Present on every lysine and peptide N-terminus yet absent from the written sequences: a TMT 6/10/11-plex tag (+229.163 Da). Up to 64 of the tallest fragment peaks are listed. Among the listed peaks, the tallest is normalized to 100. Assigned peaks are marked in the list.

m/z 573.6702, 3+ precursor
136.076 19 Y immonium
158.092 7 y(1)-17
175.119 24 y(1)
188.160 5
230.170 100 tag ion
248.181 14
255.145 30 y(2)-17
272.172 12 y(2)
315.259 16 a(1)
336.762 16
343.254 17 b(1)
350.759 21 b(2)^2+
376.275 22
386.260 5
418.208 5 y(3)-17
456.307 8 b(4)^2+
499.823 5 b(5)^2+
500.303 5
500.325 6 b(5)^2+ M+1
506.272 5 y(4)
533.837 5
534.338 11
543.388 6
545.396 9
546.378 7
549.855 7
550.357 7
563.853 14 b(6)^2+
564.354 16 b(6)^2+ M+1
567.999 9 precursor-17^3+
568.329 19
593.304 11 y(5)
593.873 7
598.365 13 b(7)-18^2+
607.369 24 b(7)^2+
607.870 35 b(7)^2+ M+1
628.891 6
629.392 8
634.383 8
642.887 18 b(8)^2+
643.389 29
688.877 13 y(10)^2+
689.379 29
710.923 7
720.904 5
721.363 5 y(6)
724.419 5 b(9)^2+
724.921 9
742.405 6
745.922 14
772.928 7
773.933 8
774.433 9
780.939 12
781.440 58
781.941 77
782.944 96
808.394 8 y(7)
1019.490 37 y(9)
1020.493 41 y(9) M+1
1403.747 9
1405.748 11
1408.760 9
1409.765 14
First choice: IKPNSQSAYPR, secure
Formula: C71[13C]8H129N19[15N]2O21
Mass error: +0.4 ppm
Intensity explained: 48%
Bond coverage: 9 of 10
Species: Drosophila melanogaster

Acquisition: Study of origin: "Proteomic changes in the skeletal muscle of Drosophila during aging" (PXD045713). The specimen is from Drosophila melanogaster. Conditions of this sample: run type: fraction series; strain: w1118; material: thorax (skeletal muscle), male; mixed conditions: age 1 week and 8 weeks; fraction: 7. The protein sample was treated with trypsin for digestion. The instrument was Orbitrap Fusion, and the fragmentation method was HCD.